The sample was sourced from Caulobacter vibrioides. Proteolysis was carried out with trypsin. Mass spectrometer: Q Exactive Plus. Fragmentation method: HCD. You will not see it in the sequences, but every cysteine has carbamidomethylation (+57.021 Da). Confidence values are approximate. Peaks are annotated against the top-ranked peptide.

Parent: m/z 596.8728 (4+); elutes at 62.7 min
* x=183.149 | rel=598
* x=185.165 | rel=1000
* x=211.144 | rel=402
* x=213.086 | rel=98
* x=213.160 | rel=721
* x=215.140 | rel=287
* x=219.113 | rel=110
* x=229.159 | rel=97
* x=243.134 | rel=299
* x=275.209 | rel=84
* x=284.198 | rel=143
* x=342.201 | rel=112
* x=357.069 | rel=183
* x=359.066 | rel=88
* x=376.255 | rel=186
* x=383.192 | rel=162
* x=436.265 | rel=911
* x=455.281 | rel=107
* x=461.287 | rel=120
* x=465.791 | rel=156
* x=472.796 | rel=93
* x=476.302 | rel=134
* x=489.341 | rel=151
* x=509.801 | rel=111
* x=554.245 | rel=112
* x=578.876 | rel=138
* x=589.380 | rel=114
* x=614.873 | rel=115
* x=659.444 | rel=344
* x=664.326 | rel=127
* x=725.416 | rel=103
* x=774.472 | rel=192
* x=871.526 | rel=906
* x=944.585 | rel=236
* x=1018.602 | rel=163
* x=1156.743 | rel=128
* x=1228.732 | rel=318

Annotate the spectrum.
{"int(LP-CO)": 183.149, "a2": 185.165, "int(LP)": 211.144, "int(PD)": 213.086, "b2": 213.160, "int(IT)": 215.140, "int(LE)": 243.134, "y2": 275.209, "int(GLI)": 284.198, "b3": 342.201, "y3": 376.255, "int(PDGL)": 383.192, "y8(2+)": 436.265, "b4": 455.281, "int(PHIL)": 461.287, "b8(2+)": 465.791, "int(IKPH)": 476.302, "y4": 489.341, "y9(2+)": 509.801, "b10(2+)": 578.876, "y11(2+)": 614.873, "y6": 659.444, "y7": 774.472, "y8": 871.526, "y9": 1018.602, "b10": 1156.743, "y11": 1228.732}

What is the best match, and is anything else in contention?
VLELIKPHILPIFPDGLITKK
Estimated confidence: 0.99

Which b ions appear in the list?
b2, b3, b4, b8 and b10.

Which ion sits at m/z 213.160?
m/z 213.160 is assigned as b2, that is, the first 2 residues (VL), charge 1+.

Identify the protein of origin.
Methionine adenosyltransferase (metK, A0A0H3C5U2), residues 220 to 240.

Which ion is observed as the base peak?
m/z: 185.165 | Ion: a2 | Description: the first 2 residues (VL), charge 1+, minus CO